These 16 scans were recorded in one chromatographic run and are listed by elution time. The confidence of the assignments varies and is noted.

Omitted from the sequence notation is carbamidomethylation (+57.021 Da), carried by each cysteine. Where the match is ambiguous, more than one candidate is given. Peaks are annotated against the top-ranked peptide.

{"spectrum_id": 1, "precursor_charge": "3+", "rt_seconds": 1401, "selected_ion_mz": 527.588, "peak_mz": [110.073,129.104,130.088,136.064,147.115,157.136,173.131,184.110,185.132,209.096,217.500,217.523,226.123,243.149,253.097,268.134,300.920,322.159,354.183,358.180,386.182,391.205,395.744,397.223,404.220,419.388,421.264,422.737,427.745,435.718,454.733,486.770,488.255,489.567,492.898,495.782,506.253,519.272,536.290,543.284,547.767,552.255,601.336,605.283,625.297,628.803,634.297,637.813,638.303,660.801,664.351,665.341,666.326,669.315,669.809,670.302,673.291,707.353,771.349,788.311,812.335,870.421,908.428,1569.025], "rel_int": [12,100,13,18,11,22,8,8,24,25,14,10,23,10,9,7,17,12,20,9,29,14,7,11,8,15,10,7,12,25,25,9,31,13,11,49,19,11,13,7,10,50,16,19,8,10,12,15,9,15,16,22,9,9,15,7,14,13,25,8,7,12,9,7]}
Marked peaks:
- y2 +M[Oxidation]R, 322.159
- y4 +TE, 552.255
- y5 +I, 665.341
- y6 2+ +K, 397.223
- y7 2+ +D, 454.733
- y9 2+ +AD, 547.767
- y10 2+ +N[Deamidated], 605.283
- y11 2+ +E, 669.809
- b2 +NK, 243.149
- b6, 673.291
- b7 +D, 788.311
- y4-CH4SO, 488.255
- y5-CH4SO, 601.336
- y7-CH4SO 2+, 422.737
- y11-H2O 2+, 660.801
- b2-NH3, 226.123
- b3-H2O, 354.183
- b9-H2O 2+, 506.253
Sequence: NKEN[Deamidated]ADDKITEM[Oxidation]R 98%
Modified residues: deamidation on N4 and oxidation on M12
Elemental formula: C62H105N19O27S
Cleavages seen: 8 of 12
Observed mass: 1579.742 Da

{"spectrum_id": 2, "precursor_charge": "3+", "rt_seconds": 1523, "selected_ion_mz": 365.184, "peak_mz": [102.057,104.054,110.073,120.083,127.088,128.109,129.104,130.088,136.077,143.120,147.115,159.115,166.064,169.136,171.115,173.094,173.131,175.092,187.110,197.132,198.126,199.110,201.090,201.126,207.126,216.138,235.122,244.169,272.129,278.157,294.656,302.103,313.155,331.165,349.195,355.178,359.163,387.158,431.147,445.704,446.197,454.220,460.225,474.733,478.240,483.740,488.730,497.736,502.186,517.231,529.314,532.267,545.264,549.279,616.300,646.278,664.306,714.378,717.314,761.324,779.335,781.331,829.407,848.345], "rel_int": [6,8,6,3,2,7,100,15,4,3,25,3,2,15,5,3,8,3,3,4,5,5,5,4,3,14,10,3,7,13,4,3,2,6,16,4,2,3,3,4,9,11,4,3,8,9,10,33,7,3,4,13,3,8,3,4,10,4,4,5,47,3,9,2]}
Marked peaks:
- y1 +K, 147.115
- y2 +M, 278.157
- y3 +A, 349.195
- y4 +E, 478.240
- y5 +A, 549.279
- y6 +D, 664.306
- y7 +D, 779.335
- y8 2+ +K, 454.220
- y9 2+ +S, 497.736
- b2 +VS, 187.110
- b5 +KDD, 545.264
- b6 +A, 616.300
- y1-H2O, 129.104
- y1-NH3, 130.088
- y4-H2O, 460.225
- y7-H2O, 761.324
- y8-NH3 2+, 445.704
- y9-H2O 2+, 488.730
- a2, 159.115
- int(AE-CO), 173.094
- int(SK-H2O), 198.126
- int(AE), 201.090
- int(SK), 216.138
- int(AEA), 272.129
- int(DDA), 302.103
- int(SKD-H2O), 313.155
- int(SKD), 331.165
- int(KDD), 359.163
- int(DAEA), 387.158
- int(DDAE), 431.147
- int(SKDD), 446.197
- imm(E), 102.057
- imm(M), 104.054
Sequence: VSKDDAEAMK 99%
Modified residues: none
Elemental formula: C44H76N12O18S
Cleavages seen: 9 of 9
Observed mass: 1092.530 Da

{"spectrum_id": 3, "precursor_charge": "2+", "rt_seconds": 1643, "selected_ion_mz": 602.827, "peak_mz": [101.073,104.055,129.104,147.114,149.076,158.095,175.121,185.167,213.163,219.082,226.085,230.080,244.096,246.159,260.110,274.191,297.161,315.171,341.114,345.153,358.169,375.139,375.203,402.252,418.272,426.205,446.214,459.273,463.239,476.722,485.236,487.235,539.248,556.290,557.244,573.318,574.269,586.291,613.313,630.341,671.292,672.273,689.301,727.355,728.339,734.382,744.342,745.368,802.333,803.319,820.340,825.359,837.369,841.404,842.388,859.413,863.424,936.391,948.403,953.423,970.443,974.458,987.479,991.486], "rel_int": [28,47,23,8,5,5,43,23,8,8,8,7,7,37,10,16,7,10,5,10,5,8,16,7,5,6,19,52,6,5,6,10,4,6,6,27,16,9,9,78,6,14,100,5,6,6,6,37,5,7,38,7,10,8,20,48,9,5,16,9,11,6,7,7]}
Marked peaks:
- y1 +K, 147.114
- y4 +GTI, 418.272
- y7 +SND, 734.382
- y8 +E, 863.424
- y9 +Q, 991.486
- b2 +IV, 213.163
- y1-H2O, 129.104
- y6-H2O 2+, 315.171
- y9-NH3, 974.458
- y9-H2O 2+, 487.235
- a2, 185.167
- imm(Q), 101.073
Sequence: IVQESNDGTIK as its M+1 isotope 80%
Observed mass: 1203.639 Da (M+1 peak)

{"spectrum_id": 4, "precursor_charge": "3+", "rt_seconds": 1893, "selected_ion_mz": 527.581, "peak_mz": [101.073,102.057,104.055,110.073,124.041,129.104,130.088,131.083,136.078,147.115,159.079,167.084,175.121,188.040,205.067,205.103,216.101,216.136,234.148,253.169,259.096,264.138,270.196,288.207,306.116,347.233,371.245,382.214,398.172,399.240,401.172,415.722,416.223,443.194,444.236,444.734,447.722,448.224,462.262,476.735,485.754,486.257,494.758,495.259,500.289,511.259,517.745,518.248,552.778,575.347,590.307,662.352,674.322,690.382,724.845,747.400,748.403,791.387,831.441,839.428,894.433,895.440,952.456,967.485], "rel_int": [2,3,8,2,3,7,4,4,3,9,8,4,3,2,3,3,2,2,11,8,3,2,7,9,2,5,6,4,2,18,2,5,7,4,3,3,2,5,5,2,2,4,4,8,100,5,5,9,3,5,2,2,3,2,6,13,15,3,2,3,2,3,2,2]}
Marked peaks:
- y1 +K, 147.115
- y7, 839.428
- y8 +Q, 967.485
- y9 2+ +H, 552.778
- y11 2+ +NE, 674.322
- y12 2+ +T, 724.845
- y1-H2O, 129.104
- y1-NH3, 130.088
- a2, 205.103
- imm(Q), 101.073
- imm(E), 102.057
- imm(M), 104.055
- imm(H), 110.073
- imm(Y), 136.078
Sequence: MTNEHQSYEEALK as its M+1 isotope 90%
Modified residues: none
Elemental formula: C66H102N18O25S
Cleavages seen: 6 of 12
Observed mass: 1579.721 Da (M+1 peak)

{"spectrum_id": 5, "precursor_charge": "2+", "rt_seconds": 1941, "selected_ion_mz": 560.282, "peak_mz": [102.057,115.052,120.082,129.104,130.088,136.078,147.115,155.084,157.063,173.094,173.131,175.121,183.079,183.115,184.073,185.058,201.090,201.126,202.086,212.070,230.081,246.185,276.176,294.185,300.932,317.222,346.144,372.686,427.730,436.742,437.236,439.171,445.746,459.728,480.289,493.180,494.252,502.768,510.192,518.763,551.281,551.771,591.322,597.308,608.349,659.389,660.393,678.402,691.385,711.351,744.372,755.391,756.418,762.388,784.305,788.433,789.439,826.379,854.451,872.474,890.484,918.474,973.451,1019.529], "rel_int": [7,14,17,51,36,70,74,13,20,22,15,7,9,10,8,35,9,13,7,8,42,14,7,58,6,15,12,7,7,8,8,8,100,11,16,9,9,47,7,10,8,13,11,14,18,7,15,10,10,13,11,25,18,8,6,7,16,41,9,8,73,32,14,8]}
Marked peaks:
- y1 +K, 147.115
- y2 +F, 294.185
- y5 +RVE, 678.402
- y7 +PD, 890.484
- y7 2+, 445.746
- y8 2+ +N, 502.768
- b2 +N[Deamidated]N, 230.081
- b7, 826.379
- b8 +F, 973.451
- y1-H2O, 129.104
- y1-NH3, 130.088
- y2-H2O, 276.176
- y5-H2O, 660.393
- y7-H2O, 872.474
- y7-H2O 2+, 436.742
- y7-NH3 2+, 437.236
- y8-NH3 2+, 494.252
- b2-H2O, 212.070
- a2, 202.086
- p-H2O 2+, 551.281
- p-NH3 2+, 551.771
- int(PDRVE), 597.308
- int(PDRVEF), 744.372
- imm(E), 102.057
- imm(F), 120.082
Sequence: N[Deamidated]NPDRVEFK 90%; alternatively NN[Deamidated]PDRVEFK 5%
Modified residues: deamidation on N1
Elemental formula: C48H74N14O17
Cleavages seen: 5 of 8
Observed mass: 1118.549 Da

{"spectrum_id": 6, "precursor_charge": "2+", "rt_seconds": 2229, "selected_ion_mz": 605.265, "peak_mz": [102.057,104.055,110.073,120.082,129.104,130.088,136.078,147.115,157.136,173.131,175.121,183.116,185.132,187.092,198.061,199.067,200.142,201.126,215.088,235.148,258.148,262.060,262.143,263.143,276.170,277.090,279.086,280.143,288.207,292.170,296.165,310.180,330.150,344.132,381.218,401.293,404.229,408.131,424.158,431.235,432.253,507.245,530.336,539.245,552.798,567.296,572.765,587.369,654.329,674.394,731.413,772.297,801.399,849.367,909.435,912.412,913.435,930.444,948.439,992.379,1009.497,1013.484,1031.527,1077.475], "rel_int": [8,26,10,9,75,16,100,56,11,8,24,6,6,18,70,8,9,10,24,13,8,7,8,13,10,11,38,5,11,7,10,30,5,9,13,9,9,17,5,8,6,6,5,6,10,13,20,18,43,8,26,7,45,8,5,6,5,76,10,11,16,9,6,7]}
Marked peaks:
- y1 +R, 175.121
- y2 +T, 276.170
- y3 +Q, 404.229
- y4 +Y, 567.296
- y5 +S, 654.329
- y6 +F, 801.399
- y7 +E, 930.444
- y8 +M[Oxidation], 1077.475
- y8 2+, 539.245
- b2 +MM[Oxidation], 279.086
- b3 +E, 408.131
- y8-CH4SO, 1013.484
- y8-CH4SO 2+, 507.245
- b2-CH4SO, 215.088
- b3-CH4SO, 344.132
- p-CH4SO 2+, 572.765
- int(M[Oxidation]EF), 424.158
- imm(E), 102.057
- imm(M), 104.055
- imm(F), 120.082
- imm(Y), 136.078
Sequence: MM[Oxidation]EFSYQTR as its M+1 isotope 98%
Modified residues: oxidation on M2
Elemental formula: C51H77N13O17S2
Cleavages seen: 8 of 8
Observed mass: 1208.515 Da (M+1 peak)

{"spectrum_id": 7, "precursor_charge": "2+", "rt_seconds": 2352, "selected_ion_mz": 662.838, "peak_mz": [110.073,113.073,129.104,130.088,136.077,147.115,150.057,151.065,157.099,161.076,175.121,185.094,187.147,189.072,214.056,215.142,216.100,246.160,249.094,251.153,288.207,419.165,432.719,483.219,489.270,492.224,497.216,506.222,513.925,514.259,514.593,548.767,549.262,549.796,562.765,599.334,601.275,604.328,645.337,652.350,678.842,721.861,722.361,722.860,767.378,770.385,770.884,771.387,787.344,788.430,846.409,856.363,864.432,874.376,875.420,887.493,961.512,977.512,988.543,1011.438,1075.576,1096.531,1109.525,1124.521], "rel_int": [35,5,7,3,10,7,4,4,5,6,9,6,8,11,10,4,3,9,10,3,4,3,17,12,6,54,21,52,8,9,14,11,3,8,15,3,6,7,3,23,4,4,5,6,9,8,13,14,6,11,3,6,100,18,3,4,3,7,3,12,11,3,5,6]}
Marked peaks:
- y1 +K, 147.115
- y5, 489.270
- y8 +GEI, 788.430
- y9 +V, 887.493
- y10 +T, 988.543
- y11 +S, 1075.576
- b2 +TM[Oxidation], 249.094
- y1-H2O, 129.104
- y1-NH3, 130.088
- b2-CH4SO, 185.094
- b4-H2O, 419.165
Sequence: TM[Oxidation]STVGEIAEAAK as its M+1 isotope 85%
Modified residues: oxidation on M2
Elemental formula: C54H94N14O22S
Cleavages seen: 6 of 12
Observed mass: 1323.661 Da (M+1 peak)

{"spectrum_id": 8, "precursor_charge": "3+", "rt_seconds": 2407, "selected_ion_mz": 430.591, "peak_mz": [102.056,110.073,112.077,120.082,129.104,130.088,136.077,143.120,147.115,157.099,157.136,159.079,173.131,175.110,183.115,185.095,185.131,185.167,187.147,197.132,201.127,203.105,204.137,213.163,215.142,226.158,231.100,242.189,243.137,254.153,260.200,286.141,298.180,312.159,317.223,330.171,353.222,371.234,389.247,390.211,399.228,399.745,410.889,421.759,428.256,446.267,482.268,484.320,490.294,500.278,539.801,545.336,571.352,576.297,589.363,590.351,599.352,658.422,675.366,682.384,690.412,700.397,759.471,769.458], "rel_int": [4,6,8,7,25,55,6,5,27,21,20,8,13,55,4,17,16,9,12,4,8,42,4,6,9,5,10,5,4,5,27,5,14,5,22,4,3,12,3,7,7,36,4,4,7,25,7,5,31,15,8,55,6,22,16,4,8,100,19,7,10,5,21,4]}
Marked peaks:
- y1 +K, 147.115
- y2 +L, 260.200
- y3 +E, 389.247
- y4 +T, 490.294
- y5 +V, 589.363
- y6 +T, 690.412
- b2 +KL, 242.189
- b3 +E, 371.234
- b4 +E, 500.278
- b5 +V, 599.352
- b6 +T, 700.397
- y1-H2O, 129.104
- y1-NH3, 130.088
- y5-H2O, 571.352
- b3-H2O, 353.222
- b4-H2O, 482.268
- b6-H2O, 682.384
- int(EVT-H2O), 312.159
- int(EVT), 330.171
- imm(E), 102.056
Sequence: KLEEVTVTELK as its M+1 isotope 99%
Modified residues: none
Elemental formula: C57H101N13O20
Cleavages seen: 9 of 10
Observed mass: 1288.751 Da (M+1 peak)

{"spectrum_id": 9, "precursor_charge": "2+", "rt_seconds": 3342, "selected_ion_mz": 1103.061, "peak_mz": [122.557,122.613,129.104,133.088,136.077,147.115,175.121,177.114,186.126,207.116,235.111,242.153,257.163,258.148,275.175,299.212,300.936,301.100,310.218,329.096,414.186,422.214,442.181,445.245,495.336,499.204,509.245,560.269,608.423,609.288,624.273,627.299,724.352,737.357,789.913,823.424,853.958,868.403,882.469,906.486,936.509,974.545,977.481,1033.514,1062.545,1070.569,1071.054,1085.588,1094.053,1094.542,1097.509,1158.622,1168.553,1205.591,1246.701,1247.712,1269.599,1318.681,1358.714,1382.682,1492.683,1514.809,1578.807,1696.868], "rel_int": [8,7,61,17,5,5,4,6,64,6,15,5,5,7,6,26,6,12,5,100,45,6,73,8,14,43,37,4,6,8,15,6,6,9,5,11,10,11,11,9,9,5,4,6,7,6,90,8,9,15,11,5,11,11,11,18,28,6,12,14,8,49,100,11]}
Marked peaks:
- y1 +K, 147.115
- y2 +Q, 275.175
- y3 +M[Oxidation], 422.214
- y4 +S, 509.245
- y5 +D, 624.273
- y6 +L, 737.357
- y7 +M, 868.403
- y9 +TQ, 1097.509
- y10 +A, 1168.553
- y11 +T, 1269.599
- y12 +I, 1382.682
- y14 +PV, 1578.807
- y14 2+, 789.913
- y15 2+ +K, 853.958
- y16 2+ +G, 882.469
- b3 +CN[Ammonia-loss]A, 329.096
- b4 +L, 442.181
- b5 +G, 499.204
- b6 +K, 627.299
- b7 +P, 724.352
- b8 +V, 823.424
- b9 +I, 936.509
- b16, 1696.868
- y1-H2O, 129.104
- y2-H2O, 257.163
- y2-NH3, 258.148
- y4-CH4SO, 445.245
- y9-CH4SO, 1033.514
- y12-CH4SO, 1318.681
- y14-CH4SO, 1514.809
- b6-H2O, 609.288
- a3, 301.100
- a4, 414.186
- p-CH4SO 2+, 1071.054
- p-H2O 2+, 1094.053
- p-NH3 2+, 1094.542
- int(GK), 186.126
- int(ALG), 242.153
- int(LGK), 299.212
- int(PVI), 310.218
Sequence: CN[Ammonia-loss]ALGKPVITATQMLDSM[Oxidation]QK 75%
Observed mass: 2204.107 Da

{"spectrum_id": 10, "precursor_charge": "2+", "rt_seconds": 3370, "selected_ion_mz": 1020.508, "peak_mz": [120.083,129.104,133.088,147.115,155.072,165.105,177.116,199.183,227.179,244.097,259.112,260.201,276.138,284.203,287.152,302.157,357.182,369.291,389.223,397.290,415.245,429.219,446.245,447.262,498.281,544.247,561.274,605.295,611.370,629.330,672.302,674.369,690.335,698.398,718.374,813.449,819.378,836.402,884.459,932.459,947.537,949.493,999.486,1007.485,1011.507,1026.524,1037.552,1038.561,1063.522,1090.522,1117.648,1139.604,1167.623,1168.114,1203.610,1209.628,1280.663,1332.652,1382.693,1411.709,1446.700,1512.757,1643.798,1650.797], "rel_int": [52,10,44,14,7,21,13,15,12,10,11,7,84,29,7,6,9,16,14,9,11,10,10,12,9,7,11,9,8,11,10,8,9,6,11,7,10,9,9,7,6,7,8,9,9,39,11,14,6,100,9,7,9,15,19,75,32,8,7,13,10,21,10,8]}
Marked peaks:
- y1 +K, 147.115
- y2 +L, 260.201
- y9, 1090.522
- y10 +L, 1203.610
- y11 +E, 1332.652
- y12 +N, 1446.700
- y14 +GF, 1650.797
- b2 +FQ, 276.138
- b3 +L, 389.223
- b4 +G, 446.245
- b7 +FNE, 836.402
- b8 +L, 949.493
- y1-H2O, 129.104
- y9-CH4SO, 1026.524
- y10-CH4SO, 1139.604
- y12-CH4SO, 1382.693
- b2-NH3, 259.112
- b4-NH3, 429.219
- b6-NH3, 690.335
- b7-NH3, 819.378
- b8-NH3, 932.459
- int(NEL), 357.182
- imm(F), 120.083
Sequence: FQLGFNELPEEEQM[Oxidation]ALK as its M+1 isotope 98%
Modified residues: oxidation on M14
Elemental formula: C91H139N21O30S
Cleavages seen: 9 of 16
Observed mass: 2039.001 Da (M+1 peak)

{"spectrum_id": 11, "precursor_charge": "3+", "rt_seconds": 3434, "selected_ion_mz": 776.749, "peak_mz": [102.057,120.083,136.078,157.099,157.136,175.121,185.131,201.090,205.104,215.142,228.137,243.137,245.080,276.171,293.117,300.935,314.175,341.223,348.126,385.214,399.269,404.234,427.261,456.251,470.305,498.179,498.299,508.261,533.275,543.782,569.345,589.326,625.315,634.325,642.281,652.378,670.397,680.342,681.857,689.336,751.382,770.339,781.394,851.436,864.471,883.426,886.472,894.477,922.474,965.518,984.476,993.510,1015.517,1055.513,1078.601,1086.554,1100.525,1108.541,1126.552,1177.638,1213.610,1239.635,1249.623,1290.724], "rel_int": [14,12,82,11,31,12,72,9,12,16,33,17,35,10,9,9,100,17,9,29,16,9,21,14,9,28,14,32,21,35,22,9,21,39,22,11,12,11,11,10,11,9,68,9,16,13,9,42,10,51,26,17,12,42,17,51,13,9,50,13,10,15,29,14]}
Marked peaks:
- y1 +R, 175.121
- y2 +T, 276.171
- y3 +Q, 404.234
- y4 +E, 533.275
- y5 +T, 634.325
- y6 +F, 781.394
- y7 +L, 894.477
- y8 +A, 965.518
- y9 +L, 1078.601
- b5, 569.345
- b6 +T, 670.397
- b8 +SE, 886.472
- b9 +E, 1015.517
- b9 2+, 508.261
- b10 +A, 1086.554
- b10 2+, 543.782
- b11 +Y, 1249.623
- b11 2+, 625.315
- b12 2+ +L, 681.857
- int(LA-CO), 157.136
- int(LA), 185.131
- int(EA), 201.090
- int(IE-CO), 215.142
- int(IE), 243.137
- int(IEA), 314.175
- imm(E), 102.057
- imm(F), 120.083
- imm(Y), 136.078
Sequence: RIEAVTSEEAYLALFTEQTR as its M+1 isotope 99%
Modified residues: none
Elemental formula: C102H163N27O35
Cleavages seen: 14 of 19
Observed mass: 2327.225 Da (M+1 peak)

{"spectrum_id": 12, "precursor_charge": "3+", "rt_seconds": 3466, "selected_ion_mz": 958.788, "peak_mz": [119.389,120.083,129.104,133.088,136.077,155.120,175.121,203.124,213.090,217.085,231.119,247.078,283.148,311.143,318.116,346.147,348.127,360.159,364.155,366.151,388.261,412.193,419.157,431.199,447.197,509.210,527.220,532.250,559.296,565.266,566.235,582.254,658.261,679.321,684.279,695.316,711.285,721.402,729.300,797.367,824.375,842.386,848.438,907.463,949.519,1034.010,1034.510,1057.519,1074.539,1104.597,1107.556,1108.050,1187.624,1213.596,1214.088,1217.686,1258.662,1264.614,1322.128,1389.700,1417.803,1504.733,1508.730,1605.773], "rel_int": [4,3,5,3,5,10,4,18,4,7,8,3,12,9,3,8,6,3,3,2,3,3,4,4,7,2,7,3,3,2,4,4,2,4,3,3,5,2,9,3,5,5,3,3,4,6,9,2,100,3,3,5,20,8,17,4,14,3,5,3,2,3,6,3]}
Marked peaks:
- y3 +QLK, 388.261
- y6 +AFD, 721.402
- y8 +GE, 907.463
- y14, 1508.730
- y19 2+, 1034.010
- y22 2+ +PDF, 1213.596
- b2 +VM, 231.119
- b3 +D, 346.147
- b4 +T, 447.197
- y1-H2O, 129.104
- a2, 203.124
- imm(F), 120.083
- y19 2+ 13C, 1034.510
- y22 2+ 13C, 1214.088
Sequence: VMDTPDFPDAFKPTASNMGEAFDQLK as its M+2 isotope 50%; alternatively VMDTPDFPDAFKPTASN[Deamidated]MGEAFDQLK as its M+1 isotope 40%
Observed mass: 2873.342 Da (M+2 peak)

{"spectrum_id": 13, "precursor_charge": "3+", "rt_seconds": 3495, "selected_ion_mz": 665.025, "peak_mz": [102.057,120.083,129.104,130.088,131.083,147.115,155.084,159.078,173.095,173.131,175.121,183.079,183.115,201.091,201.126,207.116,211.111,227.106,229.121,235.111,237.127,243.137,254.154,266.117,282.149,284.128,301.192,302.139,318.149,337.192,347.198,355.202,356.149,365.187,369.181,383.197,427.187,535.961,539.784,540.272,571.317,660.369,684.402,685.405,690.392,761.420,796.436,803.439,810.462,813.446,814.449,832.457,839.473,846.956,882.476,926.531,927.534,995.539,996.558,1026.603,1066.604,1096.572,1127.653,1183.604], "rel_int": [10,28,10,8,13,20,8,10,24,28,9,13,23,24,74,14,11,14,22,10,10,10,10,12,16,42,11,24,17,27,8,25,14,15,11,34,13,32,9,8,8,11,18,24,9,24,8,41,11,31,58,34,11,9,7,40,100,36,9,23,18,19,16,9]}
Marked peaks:
- y1 +K, 147.115
- y3 +AE, 347.198
- y7, 839.473
- y10 +AGV, 1066.604
- y13 2+ +EAL, 690.392
- y15 2+ +PE, 803.439
- y16 2+ +S, 846.956
- y17 2+ +A, 882.476
- b2 +EV, 229.121
- y1-H2O, 129.104
- y1-NH3, 130.088
- y6-H2O, 684.402
- b2-H2O, 211.111
- b3-H2O, 282.149
- b4-H2O, 369.181
- a1, 102.057
- a2, 201.126
- int(VASP), 355.202
- int(PEE), 356.149
- int(PEEA), 427.187
- int(PEEAL), 540.272
- y6-H2O 13C, 685.405
Sequence: EVASPEEALAGVHEILAEK as its M+1 isotope 99%
Modified residues: none
Elemental formula: C87H142N22O31
Cleavages seen: 8 of 18
Observed mass: 1992.053 Da (M+1 peak)

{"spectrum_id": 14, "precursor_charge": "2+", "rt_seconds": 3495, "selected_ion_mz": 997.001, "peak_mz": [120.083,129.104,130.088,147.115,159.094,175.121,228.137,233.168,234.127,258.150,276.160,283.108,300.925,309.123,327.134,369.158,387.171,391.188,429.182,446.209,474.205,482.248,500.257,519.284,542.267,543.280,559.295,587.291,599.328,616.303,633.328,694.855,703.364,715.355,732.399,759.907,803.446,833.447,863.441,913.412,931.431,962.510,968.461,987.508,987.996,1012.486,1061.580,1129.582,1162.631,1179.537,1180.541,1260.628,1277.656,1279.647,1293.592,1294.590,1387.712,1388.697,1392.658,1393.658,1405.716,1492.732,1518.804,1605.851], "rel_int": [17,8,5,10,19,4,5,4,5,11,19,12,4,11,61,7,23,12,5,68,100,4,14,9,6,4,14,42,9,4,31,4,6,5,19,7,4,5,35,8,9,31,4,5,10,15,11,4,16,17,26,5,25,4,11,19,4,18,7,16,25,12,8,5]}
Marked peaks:
- y1 +R, 175.121
- y10, 1179.537
- y11 +N, 1293.592
- y12 +V, 1392.658
- b3 +EAW, 387.171
- b4 +I, 500.257
- b5 +V, 599.328
- y5-NH3, 587.291
- b3-H2O, 369.158
- b4-H2O, 482.248
- imm(F), 120.083
- imm(W), 159.094
- y10 13C, 1180.541
- y11 13C, 1294.590
- y12 13C, 1393.658
Sequence: EAWIVVNPDEFSNDISR as its M+2 isotope 55%; alternatively EAWIVVN[Deamidated]PDEFSNDISR as its M+1 isotope 5%; alternatively EAWIVVNPDEFSN[Deamidated]DISR as its M+1 isotope 5%
Observed mass: 1991.987 Da (M+2 peak)

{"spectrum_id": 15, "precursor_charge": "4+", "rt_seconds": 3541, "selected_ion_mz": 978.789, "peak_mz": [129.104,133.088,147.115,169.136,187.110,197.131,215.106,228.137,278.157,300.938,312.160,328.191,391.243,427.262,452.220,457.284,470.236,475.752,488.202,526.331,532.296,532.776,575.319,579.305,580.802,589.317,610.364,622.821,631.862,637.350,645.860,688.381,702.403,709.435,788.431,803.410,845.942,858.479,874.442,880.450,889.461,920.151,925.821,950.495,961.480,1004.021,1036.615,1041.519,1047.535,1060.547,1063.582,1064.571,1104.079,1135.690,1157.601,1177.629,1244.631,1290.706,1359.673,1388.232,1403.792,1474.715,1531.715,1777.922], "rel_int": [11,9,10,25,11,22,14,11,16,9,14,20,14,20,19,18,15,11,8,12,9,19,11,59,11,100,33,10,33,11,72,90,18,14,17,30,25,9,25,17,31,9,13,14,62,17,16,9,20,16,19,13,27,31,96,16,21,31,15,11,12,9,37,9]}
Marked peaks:
- y1 +K, 147.115
- y4 +PVN, 457.284
- y8, 858.479
- y19 2+, 1004.021
- y20 2+ +S, 1047.535
- y21 2+ +L, 1104.079
- y27 2+, 1388.232
- y27 3+, 925.821
- b2 +DV, 215.106
- b3 +L, 328.191
- b4 +V, 427.262
- b5 +V, 526.331
- b10, 1036.615
- b11 +V, 1135.690
- y1-H2O, 129.104
- a2, 187.110
Sequence: DVLVVKPGEVVPVDGTVLSGQSLFDEASLTGESKPVNK as its M+2 isotope 90%
Modified residues: none
Elemental formula: C173H285N43O59
Cleavages seen: 12 of 37
Observed mass: 3911.127 Da (M+2 peak)

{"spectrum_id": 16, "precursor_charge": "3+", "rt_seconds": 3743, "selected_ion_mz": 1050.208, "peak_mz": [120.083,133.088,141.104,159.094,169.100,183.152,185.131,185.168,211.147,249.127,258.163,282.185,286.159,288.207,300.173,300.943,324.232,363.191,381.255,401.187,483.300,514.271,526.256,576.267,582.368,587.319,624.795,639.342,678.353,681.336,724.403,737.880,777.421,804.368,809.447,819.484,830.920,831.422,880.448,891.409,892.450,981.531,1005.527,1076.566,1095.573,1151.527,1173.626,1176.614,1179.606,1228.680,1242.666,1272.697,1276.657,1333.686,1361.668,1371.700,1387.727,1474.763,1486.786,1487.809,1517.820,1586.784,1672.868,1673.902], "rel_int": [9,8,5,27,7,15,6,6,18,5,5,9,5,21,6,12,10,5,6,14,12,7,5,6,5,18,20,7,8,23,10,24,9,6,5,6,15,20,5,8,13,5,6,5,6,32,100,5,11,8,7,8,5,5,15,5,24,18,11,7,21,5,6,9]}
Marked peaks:
- y2 +LR, 288.207
- y6, 678.353
- y7 +V, 777.421
- y8 +D, 892.450
- y9 +I, 1005.527
- y10 +A, 1076.566
- y11 +P, 1173.626
- y11 2+, 587.319
- y12 +V, 1272.697
- y13 +D, 1387.727
- y14 +V, 1486.786
- y15 +W, 1672.868
- b7, 804.368
- b8 +S, 891.409
- b10 +PY, 1151.527
- b10 2+, 576.267
- b11 2+ +P, 624.795
- b12 +I, 1361.668
- b12 2+, 681.336
- b13 +I, 1474.763
- b13 2+, 737.880
- b14 2+ +W, 830.920
- b15 2+ +V, 880.448
- int(PA-CO), 141.104
- int(PA), 169.100
- int(PI-CO), 183.152
- int(AI), 185.131
- int(PI), 211.147
- int(WV-CO), 258.163
- int(PAI), 282.185
- int(WV), 286.159
- int(IW), 300.173
- int(PII), 324.232
- int(VPAI), 381.255
- int(WVD), 401.187
- int(IWVD), 514.271
- imm(W), 159.094
- b14 2+ 13C, 831.422
Sequence: RPNYGTDSPYPIIWVDVPAIDVSSTDLR as its M+2 isotope 90%
Modified residues: none
Elemental formula: C142H216N36O45
Cleavages seen: 16 of 27
Observed mass: 3147.602 Da (M+2 peak)

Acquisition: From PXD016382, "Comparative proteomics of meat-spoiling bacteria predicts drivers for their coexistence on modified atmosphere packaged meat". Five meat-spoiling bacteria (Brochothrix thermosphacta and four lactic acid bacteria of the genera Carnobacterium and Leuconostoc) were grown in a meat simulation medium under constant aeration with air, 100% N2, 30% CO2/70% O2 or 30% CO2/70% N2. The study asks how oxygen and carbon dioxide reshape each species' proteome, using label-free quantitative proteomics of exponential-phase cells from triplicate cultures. Experimental condition: material: bacterial cells; medium: meat simulation medium; time: exponential growth phase. Digestion of the proteins employed trypsin. The peptide ions were fragmented by HCD; the mass spectrometer was Q Exactive HF-X.